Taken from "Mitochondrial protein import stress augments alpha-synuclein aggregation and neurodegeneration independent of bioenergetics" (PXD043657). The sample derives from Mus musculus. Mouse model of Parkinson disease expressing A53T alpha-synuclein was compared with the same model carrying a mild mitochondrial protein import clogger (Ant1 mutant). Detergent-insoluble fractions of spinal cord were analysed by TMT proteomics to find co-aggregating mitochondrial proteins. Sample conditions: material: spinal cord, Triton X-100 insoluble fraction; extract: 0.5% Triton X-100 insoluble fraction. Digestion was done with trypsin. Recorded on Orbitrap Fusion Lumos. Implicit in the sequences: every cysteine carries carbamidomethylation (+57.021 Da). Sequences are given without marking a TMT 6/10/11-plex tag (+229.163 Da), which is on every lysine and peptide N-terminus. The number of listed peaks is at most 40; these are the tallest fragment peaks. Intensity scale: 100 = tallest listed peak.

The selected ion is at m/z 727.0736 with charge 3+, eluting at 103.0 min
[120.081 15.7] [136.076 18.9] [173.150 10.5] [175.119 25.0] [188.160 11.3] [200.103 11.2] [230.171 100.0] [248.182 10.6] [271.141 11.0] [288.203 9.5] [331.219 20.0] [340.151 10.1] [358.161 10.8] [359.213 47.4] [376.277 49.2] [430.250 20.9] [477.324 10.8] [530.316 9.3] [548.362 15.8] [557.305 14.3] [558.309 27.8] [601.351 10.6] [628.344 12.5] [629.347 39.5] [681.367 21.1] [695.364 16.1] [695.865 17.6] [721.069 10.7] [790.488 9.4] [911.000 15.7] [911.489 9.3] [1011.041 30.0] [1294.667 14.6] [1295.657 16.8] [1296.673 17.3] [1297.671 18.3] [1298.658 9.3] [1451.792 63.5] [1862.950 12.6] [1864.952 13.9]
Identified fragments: 376.277 y1 | 477.324 y2 | 548.362 y3 | 790.488 y5 | 1451.792 y11 | 911.000 y15²⁺ | 359.213 b1 | 430.250 b2 | 558.309 b3 | 629.347 b4 | 331.219 a1 | 530.316 a3 | 601.351 a4 | 721.069 precursor-H2O³⁺ | 200.103 int. AQ | 271.141 int. AQA | 230.171 intact tag
Shortlist:
#1 EAQAVPATLQELEATK with a sodium ion in place of a proton (+21.982 Da) (unlocalised) - good
Protein match: Plectin (Plec, Q9QXS1); Protein positions: 1259-1274